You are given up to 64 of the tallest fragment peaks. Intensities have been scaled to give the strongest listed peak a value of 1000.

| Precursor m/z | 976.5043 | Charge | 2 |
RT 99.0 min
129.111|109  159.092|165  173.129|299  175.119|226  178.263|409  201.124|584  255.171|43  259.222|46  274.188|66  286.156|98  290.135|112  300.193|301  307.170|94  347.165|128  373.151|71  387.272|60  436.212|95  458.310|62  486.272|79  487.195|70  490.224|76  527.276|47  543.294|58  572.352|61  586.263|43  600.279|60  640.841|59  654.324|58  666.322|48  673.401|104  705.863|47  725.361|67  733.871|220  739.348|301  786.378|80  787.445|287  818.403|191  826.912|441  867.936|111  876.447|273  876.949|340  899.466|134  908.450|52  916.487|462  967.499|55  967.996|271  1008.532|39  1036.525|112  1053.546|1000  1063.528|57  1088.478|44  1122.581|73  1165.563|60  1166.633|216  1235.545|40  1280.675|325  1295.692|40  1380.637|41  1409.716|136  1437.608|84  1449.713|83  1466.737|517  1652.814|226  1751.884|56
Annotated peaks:
1053.546 → y9
201.124 → b2
1466.737 → y13
916.487 → y8
826.912 → y14(2+)
876.949 → y15(2+) 13C
1280.675 → y11
300.193 → b3
173.129 → a2
787.445 → y7
876.447 → y15(2+)
967.996 → p-17(2+)
175.119 → y1
1652.814 → y14
733.871 → y13(2+)
1166.633 → y10
818.403 → y14-17(2+)
159.092 → W immonium
1409.716 → y12
899.466 → b8
1036.525 → b9
867.936 → y15-17(2+)
673.401 → y6
286.156 → int(VW)
1449.713 → y13-17
786.378 → b7
486.272 → b4
373.151 → int(WGE)
487.195 → int(WGEN)
725.361 → y13-17(2+)
274.188 → y2
458.310 → y4
572.352 → y5
1165.563 → b10
387.272 → y3
640.841 → y11(2+)
654.324 → b6-18
543.294 → b5
1751.884 → y15
967.499 → p-18(2+)
527.276 → y9(2+)
1008.532 → a9
Candidate sequences:
  TVVWGENIHENTNAIVR (0.99)
Formula: C85H134N26O27 | Precursor error: +1.5 ppm | Explained intensity: 80% | Backbone bonds with an ion: 15 of 16 | Measured neutral mass: 1950.994 Da | Order not shown by the fragments: T1-V2

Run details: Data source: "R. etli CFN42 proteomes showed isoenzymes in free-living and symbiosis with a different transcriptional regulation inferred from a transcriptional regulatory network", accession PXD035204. Origin (species): Rhizobium etli CFN 42. The sample: strain: CFN42; material: free-living cells; setting: free-living culture; time: 6 h growth; medium: minimal medium with ammonium chloride and succinate. The digestion used trypsin. Peptides were fragmented with HCD and the spectra were recorded on LTQ.